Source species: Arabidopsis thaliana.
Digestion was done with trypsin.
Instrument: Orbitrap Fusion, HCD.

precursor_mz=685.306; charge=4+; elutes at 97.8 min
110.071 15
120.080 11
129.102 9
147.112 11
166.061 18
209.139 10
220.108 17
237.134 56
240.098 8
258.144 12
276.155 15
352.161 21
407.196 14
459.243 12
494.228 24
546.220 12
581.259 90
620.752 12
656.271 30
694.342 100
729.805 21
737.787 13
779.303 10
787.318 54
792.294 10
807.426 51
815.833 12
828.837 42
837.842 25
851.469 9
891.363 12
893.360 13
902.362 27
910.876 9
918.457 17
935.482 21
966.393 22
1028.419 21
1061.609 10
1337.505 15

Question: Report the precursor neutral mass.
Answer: The m/z less the proton mass (1.00728), all multiplied by 4, is 2737.195 Da.

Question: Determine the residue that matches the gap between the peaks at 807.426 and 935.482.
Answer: The gap is 128.056, which matches glutamine (Q), residue mass 128.059.

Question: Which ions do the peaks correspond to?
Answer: 694.342 (y6) | 581.259 (y5) | 237.134 (b2) | 787.318 (b13^2+) | 807.426 (y7) | 828.837 (b14-18^2+) | 656.271 (b11^2+) | 902.362 (b15^2+) | 837.842 (b14^2+) | 494.228 (y4) | 966.393 (b16^2+) | 935.482 (y8) | 1028.419 (b8) | 352.161 (b3) | 729.805 (b12^2+) | 918.457 (y8-17) | 110.071 (imm H) | 276.155 (y2) | 407.196 (y3) | 893.360 (b15-18^2+) | 620.752 (b10^2+) | 258.144 (y2-18) | 546.220 (internal PDAFD) | 459.243 (y8-18^2+) | 891.363 (b7) | 120.080 (imm F) | 147.112 (y1) | 209.139 (a2) | 129.102 (y1-18)

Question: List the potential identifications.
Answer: VHDYNFDHPDAFDTEQLLSSMEK
ID confidence: 0.99
Other contenders: none

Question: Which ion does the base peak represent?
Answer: m/z 694.342 = y6; the last 6 residues (LSSMEK), charge 1+.

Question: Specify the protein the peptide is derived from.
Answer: Uridine kinase-like protein 3 (UKL3, Q8VYB2), residues 93 to 115; number of other genes with the same peptide: 4.

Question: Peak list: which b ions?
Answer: b2, b3, b7, b8, b10, b11, b12, b13, b14, b15 and b16.